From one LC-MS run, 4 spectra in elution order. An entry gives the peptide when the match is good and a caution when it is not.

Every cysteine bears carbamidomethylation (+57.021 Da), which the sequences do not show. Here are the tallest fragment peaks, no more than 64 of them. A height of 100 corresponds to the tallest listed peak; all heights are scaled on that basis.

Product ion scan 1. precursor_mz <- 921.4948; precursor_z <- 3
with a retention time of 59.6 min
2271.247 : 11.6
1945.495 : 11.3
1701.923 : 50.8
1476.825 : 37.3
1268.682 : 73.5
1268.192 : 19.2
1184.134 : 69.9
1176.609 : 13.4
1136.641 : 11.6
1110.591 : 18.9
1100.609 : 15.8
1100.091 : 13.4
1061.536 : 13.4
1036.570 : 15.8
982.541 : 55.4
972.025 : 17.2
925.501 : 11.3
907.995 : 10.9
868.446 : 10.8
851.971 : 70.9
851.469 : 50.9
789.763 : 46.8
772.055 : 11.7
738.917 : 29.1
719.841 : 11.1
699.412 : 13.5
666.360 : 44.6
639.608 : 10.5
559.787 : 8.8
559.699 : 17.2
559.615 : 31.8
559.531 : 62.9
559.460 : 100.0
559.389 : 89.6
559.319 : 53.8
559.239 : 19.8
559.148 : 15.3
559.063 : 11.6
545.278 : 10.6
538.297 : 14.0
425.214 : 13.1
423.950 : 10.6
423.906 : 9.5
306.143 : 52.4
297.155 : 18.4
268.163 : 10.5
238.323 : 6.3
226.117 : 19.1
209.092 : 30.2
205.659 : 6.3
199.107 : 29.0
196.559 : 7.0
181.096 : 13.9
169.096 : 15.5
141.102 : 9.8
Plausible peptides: {"EPPAPAQQLQPQPVAVQGPEPARVEK with an M+1 precursor": "good, 90%"}
Marked peaks:
y_6 699.412
y_8 925.501
y_9 982.541
y_10 1110.591
y_14 1476.825
y_14++ 738.917
y_16 1701.923
y_16++ 851.469
y_18++ 972.025
y_20++ 1100.091
y_22++ 1184.134
y_24++ 1268.192
b_2-H2O 209.092
b_3-H2O 306.143
b_6-H2O 545.278
a_2 199.107
internal PVA 268.163
internal PAQ 297.155
internal PAQQ 425.214
internal PAQQL 538.297
internal PAQQLQ 666.360
y_16++ isotope 851.971

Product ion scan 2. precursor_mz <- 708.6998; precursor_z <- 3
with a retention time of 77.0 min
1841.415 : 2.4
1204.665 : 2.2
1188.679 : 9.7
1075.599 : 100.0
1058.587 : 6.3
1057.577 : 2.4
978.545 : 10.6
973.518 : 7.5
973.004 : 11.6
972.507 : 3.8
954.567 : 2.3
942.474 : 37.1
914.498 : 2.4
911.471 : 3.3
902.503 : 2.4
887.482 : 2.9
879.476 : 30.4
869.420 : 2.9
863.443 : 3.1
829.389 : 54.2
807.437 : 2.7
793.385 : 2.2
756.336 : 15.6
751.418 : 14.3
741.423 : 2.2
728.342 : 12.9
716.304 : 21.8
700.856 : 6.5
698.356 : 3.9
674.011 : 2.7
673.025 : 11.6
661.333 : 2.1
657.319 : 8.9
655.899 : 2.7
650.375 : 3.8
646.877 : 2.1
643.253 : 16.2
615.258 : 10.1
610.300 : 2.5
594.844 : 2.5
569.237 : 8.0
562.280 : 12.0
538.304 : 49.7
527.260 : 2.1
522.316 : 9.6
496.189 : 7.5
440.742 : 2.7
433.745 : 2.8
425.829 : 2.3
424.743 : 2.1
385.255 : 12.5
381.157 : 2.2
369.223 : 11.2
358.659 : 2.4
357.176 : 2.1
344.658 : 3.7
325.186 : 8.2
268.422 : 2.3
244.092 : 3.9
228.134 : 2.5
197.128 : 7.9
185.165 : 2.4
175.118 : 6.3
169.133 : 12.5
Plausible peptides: {"[Carbamyl]-M[Oxidation]IPCDFLIPVQTQHPIR": "good, 90%"}
Precursor error: +5.6 ppm
Marked peaks:
y_1 175.118
y_3 385.255
y_4 522.316
y_5 650.375
y_6 751.418
y_7 879.476
y_8 978.545
y_9 1075.599
y_9++ 538.304
y_10 1188.679
y_10++ 594.844
y_9-H2O 1057.577
internal PV-CO 169.133
internal PV 197.128
internal VQ 228.134
internal PVQ 325.186

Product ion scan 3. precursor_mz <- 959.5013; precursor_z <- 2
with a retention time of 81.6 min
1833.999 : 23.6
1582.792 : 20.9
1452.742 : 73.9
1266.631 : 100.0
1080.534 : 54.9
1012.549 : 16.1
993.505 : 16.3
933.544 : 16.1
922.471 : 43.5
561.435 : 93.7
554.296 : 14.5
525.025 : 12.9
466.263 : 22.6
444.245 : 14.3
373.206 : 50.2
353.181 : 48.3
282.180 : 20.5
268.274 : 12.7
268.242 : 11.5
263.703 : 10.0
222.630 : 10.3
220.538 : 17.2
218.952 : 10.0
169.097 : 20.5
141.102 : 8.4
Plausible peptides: {"PSPAISVSVSAPAFYAPQ[Deamidated]K": "good, 90%"}
Precursor error: -0.2 ppm
Marked peaks:
y_3 373.206
y_4 444.245
y_8 922.471
y_9 993.505
y_10 1080.534
y_12 1266.631
y_14 1452.742
b_4 353.181
b_5 466.263
internal PA-CO 141.102
internal PA 169.097
internal PAI 282.180

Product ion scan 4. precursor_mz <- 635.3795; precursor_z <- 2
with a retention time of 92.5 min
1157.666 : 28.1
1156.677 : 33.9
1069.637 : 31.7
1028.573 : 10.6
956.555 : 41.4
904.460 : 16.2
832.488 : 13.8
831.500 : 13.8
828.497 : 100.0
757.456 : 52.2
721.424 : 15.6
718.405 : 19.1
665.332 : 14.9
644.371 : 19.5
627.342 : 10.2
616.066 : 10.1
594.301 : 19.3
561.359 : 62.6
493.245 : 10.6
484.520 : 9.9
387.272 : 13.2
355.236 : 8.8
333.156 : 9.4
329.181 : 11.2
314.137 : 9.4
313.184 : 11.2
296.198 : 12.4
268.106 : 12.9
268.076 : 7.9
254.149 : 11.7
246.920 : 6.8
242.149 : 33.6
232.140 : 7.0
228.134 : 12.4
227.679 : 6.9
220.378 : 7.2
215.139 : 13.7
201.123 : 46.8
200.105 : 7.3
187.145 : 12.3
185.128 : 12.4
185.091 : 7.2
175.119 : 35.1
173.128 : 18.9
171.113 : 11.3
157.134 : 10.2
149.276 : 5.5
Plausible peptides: {"ISLQAIQQ[Deamidated]LVR": "fair, 80%", "ISLQAIQ[Deamidated]QLVR": "speculative, 15%"}
Too few site-determining ions to place the modification firmly.
Marked peaks (first sequence):
y_1 175.119
y_3 387.272
y_5 644.371
y_6 757.456
y_7 828.497
y_8 956.555
y_9 1069.637
y_10 1156.677
b_2 201.123
y_5-NH3 627.342
b_3-H2O 296.198
a_2 173.128
internal AI-CO 157.134
internal AI 185.128
internal LQ 242.149
internal SLQ 329.181

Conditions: Sample organism: Homo sapiens. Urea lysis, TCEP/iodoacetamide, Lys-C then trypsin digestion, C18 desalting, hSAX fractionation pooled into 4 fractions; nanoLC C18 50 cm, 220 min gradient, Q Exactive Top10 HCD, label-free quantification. Conditions of this sample: strain: NB4; material: cells; medium: RPMI-1640; method: label-free nanoLC-MS/MS, Q Exactive, Top10 HCD. Proteins were digested with trypsin. Precursor fragmentation: HCD.